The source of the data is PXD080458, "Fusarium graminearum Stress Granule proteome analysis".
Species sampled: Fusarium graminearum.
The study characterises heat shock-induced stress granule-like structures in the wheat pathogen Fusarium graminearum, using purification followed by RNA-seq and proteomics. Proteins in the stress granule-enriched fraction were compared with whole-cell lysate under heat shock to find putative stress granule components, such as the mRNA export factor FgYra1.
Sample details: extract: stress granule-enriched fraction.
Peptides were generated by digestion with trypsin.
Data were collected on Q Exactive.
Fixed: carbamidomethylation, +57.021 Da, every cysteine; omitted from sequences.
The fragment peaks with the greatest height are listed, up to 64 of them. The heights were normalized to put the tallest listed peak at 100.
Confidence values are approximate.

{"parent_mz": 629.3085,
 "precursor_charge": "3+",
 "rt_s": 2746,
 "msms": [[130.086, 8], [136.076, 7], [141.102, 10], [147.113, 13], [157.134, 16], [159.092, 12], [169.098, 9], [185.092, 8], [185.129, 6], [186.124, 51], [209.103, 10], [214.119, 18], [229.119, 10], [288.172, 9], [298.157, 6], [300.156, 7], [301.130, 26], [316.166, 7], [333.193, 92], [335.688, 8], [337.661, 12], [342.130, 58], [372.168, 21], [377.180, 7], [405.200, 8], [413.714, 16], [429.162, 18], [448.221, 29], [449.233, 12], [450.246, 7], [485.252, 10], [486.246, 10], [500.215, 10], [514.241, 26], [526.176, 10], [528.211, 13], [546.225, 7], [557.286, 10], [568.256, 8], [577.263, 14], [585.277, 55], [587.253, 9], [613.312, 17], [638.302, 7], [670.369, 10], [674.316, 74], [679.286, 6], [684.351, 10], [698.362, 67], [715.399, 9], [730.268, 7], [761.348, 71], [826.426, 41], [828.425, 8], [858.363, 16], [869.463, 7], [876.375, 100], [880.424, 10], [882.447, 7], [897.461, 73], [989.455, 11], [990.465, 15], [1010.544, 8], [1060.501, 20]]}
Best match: NVYHAIQAIDSPEDWK, 99%
Mods: none | Chemical formula: C85H124N22O27 | Precursor error: +1.6 ppm | Bonds covered: 14 of 15 | Organism: Gibberella zeae | Measured neutral mass: 1884.904 Da | Stretches of unproven order: N1-V2
Ions assigned: y7 (876.38), y2 (333.19), y5 (674.32), b8 (897.46), y6 (761.35), b6 (698.36), int(PED) (342.13), b5 (585.28), a2 (186.12), b7 (826.43), y3 (448.22), b4 (514.24), int(YH) (301.13), y6-H2O²⁺ (372.17), y9 (1060.50), b2 (214.12), int(DSPE) (429.16), b7²⁺ (413.71), int(AI-CO) (157.13), y7-H2O (858.36), y4 (577.26), int(PEDW) (528.21), y1 (147.11), b8²⁺ (449.23), immonium W (159.09), y5²⁺ (337.66), y8 (989.46), a5 (557.29), int(HA) (209.10), b8-NH3 (880.42), int(ID) (229.12), int(YHAI) (485.25), a6 (670.37), a4 (486.25), b5-NH3 (568.26), b9 (1010.54), b7-NH3²⁺ (405.20), y1-NH3 (130.09), int(SP) (185.09), int(AID) (300.16), int(HAIQ) (450.25), immonium Y (136.08), y2-NH3 (316.17), b3 (377.18), a8 (869.46), int(AI) (185.13)